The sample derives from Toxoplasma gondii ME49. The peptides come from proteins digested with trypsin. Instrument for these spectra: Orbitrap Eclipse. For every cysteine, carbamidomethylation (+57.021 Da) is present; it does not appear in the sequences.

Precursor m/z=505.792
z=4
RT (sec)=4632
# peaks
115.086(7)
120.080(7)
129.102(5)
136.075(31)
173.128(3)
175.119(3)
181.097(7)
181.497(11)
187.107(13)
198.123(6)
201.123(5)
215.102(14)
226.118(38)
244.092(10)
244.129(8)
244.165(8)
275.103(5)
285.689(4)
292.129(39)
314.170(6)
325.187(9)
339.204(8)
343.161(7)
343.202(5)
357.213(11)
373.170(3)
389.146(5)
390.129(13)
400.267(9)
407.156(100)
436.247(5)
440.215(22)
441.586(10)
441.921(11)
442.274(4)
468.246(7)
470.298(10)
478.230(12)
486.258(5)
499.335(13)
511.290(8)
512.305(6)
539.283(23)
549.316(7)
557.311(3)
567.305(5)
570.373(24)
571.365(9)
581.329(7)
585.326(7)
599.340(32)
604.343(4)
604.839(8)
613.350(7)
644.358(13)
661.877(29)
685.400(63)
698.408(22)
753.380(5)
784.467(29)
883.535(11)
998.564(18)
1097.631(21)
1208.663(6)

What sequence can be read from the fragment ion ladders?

The precursor is at m/z 505.792, its charge is 4+, and its neutral mass is 2019.139 Da.

The y-ion series, read from the C-terminus, with a start of 19.018 (water plus a proton):
y2 244.165: +225.147 = possibly K + P (order not shown)
y3 400.267: +156.102 = R
y4 499.335: +99.068 = V
y5 570.373: +71.038 = A
y6 685.400: +115.027 = D
y7 784.467: +99.067 = V
y8 883.535: +99.068 = V
y9 998.564: +115.029 = D
y10 1097.631: +99.067 = V
Remaining mass between the last y ion and MH+: 922.52 = a stretch that the mass alone does not identify

b series from the N-terminal end, starting value H+ (1.007):
b2 244.129: +243.122 = possibly D + K, or R + S (order not shown)
b3 357.213: +113.084 = L/I
b4 470.298: +113.085 = L/I
b5 599.340: +129.042 = E
b6 698.408: +99.068 = V

The complement of y 1097.631 lies 225.11 from b 698.408: possibly P + Q (order not shown)

Reading, N- to C-terminus: [243.122]LLEV[225.11]VDVVDAVR[225.147] (unresolved stretches are given as masses). L stands for leucine or isoleucine, which have the same mass.

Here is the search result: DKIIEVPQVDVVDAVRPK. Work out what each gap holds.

243.122 = DK (calculated 243.122)
225.11 = PQ (calculated 225.111)
225.147 = PK (calculated 225.148)
Calculated mass 2019.136 Da; observed 2019.139 Da.

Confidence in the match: 99%
Marked peaks: 129.102 = y1-H2O | 187.107 = VD-CO internal | 215.102 = VD internal | 226.118 = b2-H2O | 244.129 = b2 | 244.165 = y2 | 285.689 = y5++ | 314.170 = VDV internal | 325.187 = VPQ internal | 339.204 = b3-H2O | 343.161 = QVD internal | 343.202 = y6++ | 357.213 = b3 | 400.267 = y3 | 440.215 = PQVD internal | 441.586 = y12+++ | 441.921 = y12+++ 13C | 442.274 = y8++ | 470.298 = b4 | 499.335 = y4 | 539.283 = PQVDV internal | 549.316 = y10++ | 570.373 = y5 | 581.329 = b5-H2O | 599.340 = b5 | 604.343 = y11-H2O++ | 604.839 = y11-NH3++ | 613.350 = y11++ | 661.877 = y12++ | 685.400 = y6 | 698.408 = b6 | 784.467 = y7 | 883.535 = y8 | 998.564 = y9 | 1097.631 = y10 | 1208.663 = y11-NH3